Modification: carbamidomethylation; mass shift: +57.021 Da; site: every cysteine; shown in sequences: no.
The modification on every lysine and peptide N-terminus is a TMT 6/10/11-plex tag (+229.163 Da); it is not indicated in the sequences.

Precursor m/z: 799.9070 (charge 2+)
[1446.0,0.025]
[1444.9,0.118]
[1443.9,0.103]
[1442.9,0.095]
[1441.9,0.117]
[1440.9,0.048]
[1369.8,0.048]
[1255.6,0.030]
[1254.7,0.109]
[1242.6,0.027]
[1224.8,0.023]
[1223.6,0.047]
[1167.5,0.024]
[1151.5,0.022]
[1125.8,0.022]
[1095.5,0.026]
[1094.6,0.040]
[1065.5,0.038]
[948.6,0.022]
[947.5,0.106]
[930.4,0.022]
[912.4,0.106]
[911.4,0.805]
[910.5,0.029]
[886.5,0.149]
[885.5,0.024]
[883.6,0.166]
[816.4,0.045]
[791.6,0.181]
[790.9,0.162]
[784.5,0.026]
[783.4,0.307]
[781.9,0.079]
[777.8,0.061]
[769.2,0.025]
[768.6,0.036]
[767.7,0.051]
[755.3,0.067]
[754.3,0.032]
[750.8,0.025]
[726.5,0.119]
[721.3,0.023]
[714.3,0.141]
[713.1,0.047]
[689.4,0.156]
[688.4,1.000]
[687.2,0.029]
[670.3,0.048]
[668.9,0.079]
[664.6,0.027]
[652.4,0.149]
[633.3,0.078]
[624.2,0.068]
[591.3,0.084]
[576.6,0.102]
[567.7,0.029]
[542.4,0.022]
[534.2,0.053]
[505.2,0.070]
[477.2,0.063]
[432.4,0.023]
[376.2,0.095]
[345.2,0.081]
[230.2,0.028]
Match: DCFMQPGGTK 99%
PTMs: only the fixed ones
Theoretical neutral mass: 1597.7998 Da
Error: -0.2 ppm
Explained intensity: 59%
Backbone bonds with an ion: 8 of 9
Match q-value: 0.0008
Source protein: Zinc finger CCHC domain-containing protein 17 (ZCCHC17, Q9NP64)
Location: 145-154
Organism: Homo sapiens
Neutral mass: 1597.799 Da
Fragment matches: 345.2 b1+ | 376.2 y1+ | 505.2 b2+ | 591.3 y4+ | 652.4 b3+ | 688.4 y5+ | 689.4 y5+ iso1 | 755.3 a4+ | 783.4 b4+ | 784.5 b4+ iso1 | 790.9 precursor-H2O++ | 816.4 y6+ | 911.4 b5+ | 912.4 b5+ iso1 | 930.4 y7-NH3+ | 947.5 y7+ | 948.6 y7+ iso1 | 1065.5 b7+ | 1094.6 y8+ | 1095.5 y8+ iso1 | 1223.6 b9+ | 1224.8 b9+ iso1 | 1254.7 y9+ | 1255.6 y9+ iso1

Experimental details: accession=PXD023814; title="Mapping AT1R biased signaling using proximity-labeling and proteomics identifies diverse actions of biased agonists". Source organism: Homo sapiens. Experimental condition: material: cells (streptavidin-enriched proximity-labeled proteins); genotype: doxycycline-inducible AT1R-APEX overexpression; extract: biotin-streptavidin enrichment; method: TMT multiplexed labeling, Orbitrap. enzyme=trypsin. Peptides were fragmented with CID. MS2 resolution: low (0.5 m/z tolerance).